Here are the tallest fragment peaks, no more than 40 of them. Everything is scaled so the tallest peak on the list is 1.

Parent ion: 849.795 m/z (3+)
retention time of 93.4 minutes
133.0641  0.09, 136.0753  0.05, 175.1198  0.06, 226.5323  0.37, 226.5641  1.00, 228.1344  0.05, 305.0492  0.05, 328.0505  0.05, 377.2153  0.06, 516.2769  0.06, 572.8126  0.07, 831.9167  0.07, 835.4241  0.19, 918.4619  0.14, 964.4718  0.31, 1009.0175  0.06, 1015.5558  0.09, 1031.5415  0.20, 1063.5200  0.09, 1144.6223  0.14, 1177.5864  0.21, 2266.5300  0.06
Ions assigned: 175.1198 y1, 377.2153 y3, 835.4241 y8, 964.4718 y9, 1063.5200 y10, 1177.5864 y11, 918.4619 b8, 1031.5415 b9, 516.2769 b9++, 1144.6223 b10, 572.8126 b10++, 228.1344 int. LN
Putative peptide: VFEKDIDAILILNVESSNAVTTR (90%)
Modifications: none
Elemental formula: C112H187N29O38
Monoisotopic mass: 2546.3592 Da
Matched intensity: 46%
Bonds covered: 9 of 22
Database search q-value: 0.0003
Order not fixed by the main ion series: V1-A8, S16-V20

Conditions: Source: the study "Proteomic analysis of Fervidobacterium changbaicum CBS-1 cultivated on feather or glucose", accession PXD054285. The sample was obtained from Fervidobacterium changbaicum. The proteins were cleaved with trypsin. Instrument | Orbitrap Exploris 480.